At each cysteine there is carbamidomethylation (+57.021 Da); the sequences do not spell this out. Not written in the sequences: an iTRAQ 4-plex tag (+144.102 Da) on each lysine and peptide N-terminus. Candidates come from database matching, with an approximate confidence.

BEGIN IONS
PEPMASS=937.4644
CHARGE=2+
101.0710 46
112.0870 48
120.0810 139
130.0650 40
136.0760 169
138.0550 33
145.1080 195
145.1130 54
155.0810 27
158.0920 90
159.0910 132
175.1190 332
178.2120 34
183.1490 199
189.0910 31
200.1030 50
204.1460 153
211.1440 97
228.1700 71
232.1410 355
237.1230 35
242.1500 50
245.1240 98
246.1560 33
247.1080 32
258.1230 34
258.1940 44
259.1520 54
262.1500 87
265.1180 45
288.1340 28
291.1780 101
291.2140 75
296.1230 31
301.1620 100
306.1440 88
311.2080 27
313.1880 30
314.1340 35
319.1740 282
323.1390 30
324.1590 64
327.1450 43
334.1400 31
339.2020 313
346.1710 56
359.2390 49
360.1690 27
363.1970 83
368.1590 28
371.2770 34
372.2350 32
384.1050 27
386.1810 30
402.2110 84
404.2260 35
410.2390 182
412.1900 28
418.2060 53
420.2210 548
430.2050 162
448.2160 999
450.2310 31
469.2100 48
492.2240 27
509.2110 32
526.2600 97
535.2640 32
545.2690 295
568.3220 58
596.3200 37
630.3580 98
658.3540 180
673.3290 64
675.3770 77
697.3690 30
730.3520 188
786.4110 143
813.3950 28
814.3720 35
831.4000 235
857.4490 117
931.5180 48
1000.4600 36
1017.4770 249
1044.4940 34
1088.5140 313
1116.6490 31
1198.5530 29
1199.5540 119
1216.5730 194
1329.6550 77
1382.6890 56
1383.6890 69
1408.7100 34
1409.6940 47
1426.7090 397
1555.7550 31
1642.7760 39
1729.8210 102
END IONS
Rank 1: SSEPLQAWTGFYTSR, 0.99
Calculated monoisotopic mass: 1872.9128 Da; Error: +0.8 ppm; Backbone bonds with an ion: 14 of 14; From protein: Epididymis-specific alpha-mannosidase (Man2b2, O54782); Location: 351-365; Order not shown by the fragments: none
Matched peaks: 175.1190 = y1, 262.1500 = y2, 363.1970 = y3, 526.2600 = y4, 673.3290 = y5, 730.3520 = y6, 831.4000 = y7, 1017.4770 = y8, 1088.5140 = y9, 1216.5730 = y10, 1329.6550 = y11, 1426.7090 = y12, 1555.7550 = y13, 1642.7760 = y14, 232.1410 = b1, 319.1740 = b2, 448.2160 = b3, 545.2690 = b4, 658.3540 = b5, 786.4110 = b6, 857.4490 = b7, 158.0920 = y1-NH3, 245.1240 = y2-NH3, 346.1710 = y3-NH3, 813.3950 = y7-H2O, 814.3720 = y7-NH3, 1000.4600 = y8-NH3, 1198.5530 = y10-H2O, 1199.5540 = y10-NH3, 1408.7100 = y12-H2O, 1409.6940 = y12-NH3, 301.1620 = b2-H2O, 430.2050 = b3-H2O, 204.1460 = a1, 291.1780 = a2, 420.2210 = a3, 630.3580 = a5, 183.1490 = PL-CO internal, 200.1030 = QA internal, 211.1440 = PL internal, 237.1230 = YT-CO internal, 242.1500 = LQ internal, 247.1080 = YT-H2O internal, 258.1230 = AW internal, 265.1180 = YT internal, 288.1340 = WT internal, 296.1230 = SEP-H2O internal, 306.1440 = TGF internal, 313.1880 = LQA internal, 314.1340 = SEP internal, 339.2020 = PLQ internal, 368.1590 = GFY internal, 386.1810 = QAW internal, 410.2390 = PLQA internal, 469.2100 = TGFY internal, 492.2240 = WTGF internal, 596.3200 = PLQAW internal, 697.3690 = PLQAWT internal, 101.0710 = Q immonium, 112.0870 = R-NH3 immonium, 120.0810 = F immonium, 136.0760 = Y immonium, 159.0910 = W immonium, 145.1080 = tag ion

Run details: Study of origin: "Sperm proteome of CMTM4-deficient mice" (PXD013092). This one is from Mus musculus. The protein sample was treated with trypsin for digestion. Instrument for these spectra: Q Exactive.